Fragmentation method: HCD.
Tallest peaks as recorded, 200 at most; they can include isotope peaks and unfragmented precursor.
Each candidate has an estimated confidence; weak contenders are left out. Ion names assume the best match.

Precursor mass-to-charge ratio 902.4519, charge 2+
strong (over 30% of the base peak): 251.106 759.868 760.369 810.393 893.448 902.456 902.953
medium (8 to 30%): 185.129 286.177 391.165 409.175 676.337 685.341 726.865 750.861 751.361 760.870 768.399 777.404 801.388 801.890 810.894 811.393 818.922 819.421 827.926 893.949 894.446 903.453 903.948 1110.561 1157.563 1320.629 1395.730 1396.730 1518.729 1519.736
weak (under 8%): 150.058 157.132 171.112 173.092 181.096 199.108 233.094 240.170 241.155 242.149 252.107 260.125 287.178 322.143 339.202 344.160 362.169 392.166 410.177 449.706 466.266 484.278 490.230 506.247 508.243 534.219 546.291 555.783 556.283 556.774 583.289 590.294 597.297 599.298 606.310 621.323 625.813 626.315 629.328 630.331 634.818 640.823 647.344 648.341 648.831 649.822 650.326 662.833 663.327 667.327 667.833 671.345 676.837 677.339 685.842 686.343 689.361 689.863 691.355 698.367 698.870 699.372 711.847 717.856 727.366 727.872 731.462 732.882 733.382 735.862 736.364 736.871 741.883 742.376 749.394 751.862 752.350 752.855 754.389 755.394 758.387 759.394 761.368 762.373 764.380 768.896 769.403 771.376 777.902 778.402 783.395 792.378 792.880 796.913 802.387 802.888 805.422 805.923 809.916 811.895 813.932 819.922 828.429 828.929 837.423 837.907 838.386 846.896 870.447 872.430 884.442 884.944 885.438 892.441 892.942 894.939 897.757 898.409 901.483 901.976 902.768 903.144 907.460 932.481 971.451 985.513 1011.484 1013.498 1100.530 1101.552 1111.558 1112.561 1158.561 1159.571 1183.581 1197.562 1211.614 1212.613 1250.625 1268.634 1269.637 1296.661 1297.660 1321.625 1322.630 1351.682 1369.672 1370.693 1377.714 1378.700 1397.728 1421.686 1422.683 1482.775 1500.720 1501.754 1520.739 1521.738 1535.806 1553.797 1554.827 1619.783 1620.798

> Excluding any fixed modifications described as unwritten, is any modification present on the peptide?
No, none.

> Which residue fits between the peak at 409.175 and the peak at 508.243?
It works out to 99.068, which fits valine (V) (residue mass 99.068).

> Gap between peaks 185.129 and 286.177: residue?
Here the gap is 101.048, a match for threonine (T) with its residue mass of 101.048.

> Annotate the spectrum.
y(1) +M at 150.058 | y(2) +T at 251.106 | y(3) +A at 322.143 | y(4) +S at 409.175 | y(5) +V at 508.243 | y(6) +L at 621.323 | y(7) +H at 758.387 | y(8) +N at 872.430 | y(9) +L at 985.513 | y(11) +GD at 1157.563 | y(12) +Y at 1320.629 | y(13) +T at 1421.686 | y(14) +P at 1518.729 | y(14)^2 at 759.868 | y(15) +T at 1619.783 | y(15)^2 at 810.393 | b(2) +LA at 185.129 | b(3) +T at 286.177 | b(5) +PT at 484.278 | b(6) +Y at 647.344 | b(9) +GDL at 932.481 | b(11) +NH at 1183.581 | b(12) +L at 1296.661 | b(12)^2 at 648.831 | b(13) +V at 1395.730 | b(13)^2 at 698.367 | b(14) +S at 1482.775 | b(14)^2 at 741.883 | b(15) +A at 1553.797 | b(15)^2 at 777.404 | b(16)^2 +T at 827.926 | y(2)-H2O at 233.094 | y(4)-H2O at 391.165 | y(5)-H2O at 490.230 | y(14)-H2O at 1500.720 | y(14)-H2O^2 at 750.861 | b(5)-H2O at 466.266 | b(6)-H2O at 629.328 | b(11)-H2O^2 at 583.289 | b(13)-H2O at 1377.714 | b(13)-NH3 at 1378.700 | b(13)-H2O^2 at 689.361 | b(14)-H2O^2 at 732.882 | b(15)-H2O^2 at 768.399 | b(16)-H2O^2 at 818.922 | a(2) at 157.132 | prec-H2O^2 at 893.448 | prec^2 at 902.456 | internal-TP-CO at 171.112 | internal-AT at 173.092 | internal-TP-H2O at 181.096 | internal-TP at 199.108 | internal-SAT at 260.125 | internal-PTY-H2O at 344.160 | internal-PTY at 362.169 | internal-PTYGD at 534.219 | b(3) 13C at 287.178 | y(4)-H2O 13C at 392.166 | y(4) 13C at 410.177 | b(6)-H2O 13C at 630.331 | b(13)-H2O^2 13C at 689.863 | b(13)^2 13C at 698.870 | b(13)^2 13C2 at 699.372 | b(14)-H2O^2 13C at 733.382 | y(14)-H2O^2 13C at 751.361 | y(14)-H2O^2 13C2 at 751.862 | y(14)^2 13C at 760.369 | y(14)^2 13C2 at 760.870 | y(14)^2 13C3 at 761.368 | b(15)-H2O^2 13C at 768.896 | b(15)-H2O^2 13C2 at 769.403 | b(15)^2 13C at 777.902 | b(15)^2 13C2 at 778.402 | y(15)^2 13C at 810.894 | y(15)^2 13C2 at 811.393 | y(15)^2 13C3 at 811.895 | b(16)-H2O^2 13C at 819.421 | b(16)-H2O^2 13C2 at 819.922 | b(16)^2 13C at 828.429 | b(16)^2 13C2 at 828.929 | prec-H2O^2 13C at 893.949 | prec-H2O^2 13C2 at 894.446 | prec^2 13C at 902.953 | prec^2 13C2 at 903.453 | prec^2 13C3 at 903.948 | y(11) 13C at 1158.561 | y(11) 13C2 at 1159.571 | b(12) 13C at 1297.660 | y(12) 13C at 1321.625 | y(12) 13C2 at 1322.630 | b(13) 13C at 1396.730 | b(13) 13C2 at 1397.728 | y(13) 13C at 1422.683 | y(14) 13C at 1519.736 | y(14) 13C2 at 1520.739 | y(14) 13C3 at 1521.738 | y(15) 13C at 1620.798

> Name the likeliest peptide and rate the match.
1. LATPTYGDLNHLVSATM [near certain, 99%]

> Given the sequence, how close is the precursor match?
From the calculated m/z, 902.4509, an error of +1.1 ppm follows.

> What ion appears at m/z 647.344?
m/z 647.344, ion b(6), the first 6 residues (LATPTY), charge 1+.

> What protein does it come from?
Tubulin beta-3 chain (TUBB3, Q13509), residues 217 to 233.

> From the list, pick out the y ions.
y1, y2, y3, y4, y5, y6, y7, y8, y9, y11, y12, y13, y14 and y15.